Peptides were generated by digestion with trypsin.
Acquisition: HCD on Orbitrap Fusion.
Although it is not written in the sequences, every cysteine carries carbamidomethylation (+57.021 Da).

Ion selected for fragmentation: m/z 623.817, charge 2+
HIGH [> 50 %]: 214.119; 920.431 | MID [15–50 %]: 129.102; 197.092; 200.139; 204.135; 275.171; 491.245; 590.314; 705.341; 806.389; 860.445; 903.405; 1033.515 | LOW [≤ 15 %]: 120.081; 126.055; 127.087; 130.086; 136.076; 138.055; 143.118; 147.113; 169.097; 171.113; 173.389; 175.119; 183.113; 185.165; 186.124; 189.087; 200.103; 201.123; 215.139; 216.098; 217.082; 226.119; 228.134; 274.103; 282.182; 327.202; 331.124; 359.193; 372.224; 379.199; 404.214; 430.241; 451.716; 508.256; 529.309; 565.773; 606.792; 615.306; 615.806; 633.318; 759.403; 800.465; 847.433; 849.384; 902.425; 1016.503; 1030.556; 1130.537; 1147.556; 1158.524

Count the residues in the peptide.
Residues: 12.

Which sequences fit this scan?
VNLNTDVSEAGK
How sure: very high

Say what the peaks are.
{"b(2)": 214.119, "y(9)": 920.431, "y(10)": 1033.515, "y(8)": 806.389, "y(5)": 491.245, "y(7)": 705.341, "b(2)-NH3": 197.092, "y(3)": 275.171, "internal NL-CO": 200.139, "y(6)": 590.314, "y(1)-H2O": 129.102, "y(2)": 204.135, "y(9)-NH3": 903.405, "a(2)": 186.124, "b(3)": 327.202, "internal NL": 228.134, "y(11)": 1147.556, "internal TD": 217.082, "y(1)": 147.113, "y(9)-H2O": 902.425, "y(10)-H2O^2+": 508.256, "internal NT": 216.098, "y(4)": 404.214, "y(1)-NH3": 130.086, "y(9)-H2O^2+": 451.716, "y(11)-NH3": 1130.537, "precursor-NH3^2+ isotope": 615.806, "precursor-NH3^2+": 615.306, "y(11)-NH3^2+": 565.773, "internal NTD": 331.124, "internal TD-CO": 189.087}